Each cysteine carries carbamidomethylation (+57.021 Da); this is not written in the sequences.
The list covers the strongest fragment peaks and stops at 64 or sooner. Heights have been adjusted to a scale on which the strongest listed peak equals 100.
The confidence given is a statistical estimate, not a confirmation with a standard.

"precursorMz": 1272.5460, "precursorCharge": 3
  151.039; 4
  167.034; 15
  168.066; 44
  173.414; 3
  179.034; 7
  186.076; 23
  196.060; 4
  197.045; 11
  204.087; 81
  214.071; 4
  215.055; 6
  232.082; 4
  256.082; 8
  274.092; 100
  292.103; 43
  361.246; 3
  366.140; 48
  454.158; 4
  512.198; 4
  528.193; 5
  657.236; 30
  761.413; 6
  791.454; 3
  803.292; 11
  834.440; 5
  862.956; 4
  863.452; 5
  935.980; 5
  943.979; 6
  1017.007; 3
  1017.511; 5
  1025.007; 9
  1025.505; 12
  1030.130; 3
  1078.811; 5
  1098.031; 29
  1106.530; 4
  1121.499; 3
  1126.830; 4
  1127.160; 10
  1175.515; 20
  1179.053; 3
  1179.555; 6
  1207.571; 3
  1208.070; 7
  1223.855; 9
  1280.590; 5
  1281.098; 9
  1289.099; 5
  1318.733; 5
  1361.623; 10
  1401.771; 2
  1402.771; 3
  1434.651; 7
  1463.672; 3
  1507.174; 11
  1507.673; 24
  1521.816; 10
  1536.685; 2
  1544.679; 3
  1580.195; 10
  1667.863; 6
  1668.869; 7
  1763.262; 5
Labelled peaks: y3 +TLK = 361.246; y7 = 791.454; HexNAc-2H2O = 168.066; HexNAc-H2O = 186.076; HexNAc = 204.087; HexHexNAc = 366.140; HexHexNAcFuc = 512.198; Hex2HexNAc = 528.193; Y1^2+ = 761.413; Y1+Fuc^2+ = 834.440; Y2^2+ = 862.956; Y2+Fuc^2+ = 935.980; Y3^2+ = 943.979; Y4^2+ = 1025.007; Y0 = 1318.733; Y1 = 1521.816; Y1+Fuc = 1667.863; Y2^2+ isotope = 863.452; Y4^2+ isotope = 1025.505; Y1+Fuc isotope = 1668.869
Peptide call: KWNVTSLETLK, glycosylated (about 2497 Da of glycan, composition uncertain)
Posterior probability: 90%
Observed mass: 3814.616 Da

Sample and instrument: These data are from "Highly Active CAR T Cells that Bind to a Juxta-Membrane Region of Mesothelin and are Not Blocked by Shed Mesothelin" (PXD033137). The sample derives from Homo sapiens. Recorded for this sample: extract: anti-MSLN affinity-purified shed MSLN, trypsin digest; fraction: fraction 5. The digesting enzyme was trypsin. Analysis was carried out on Orbitrap Fusion.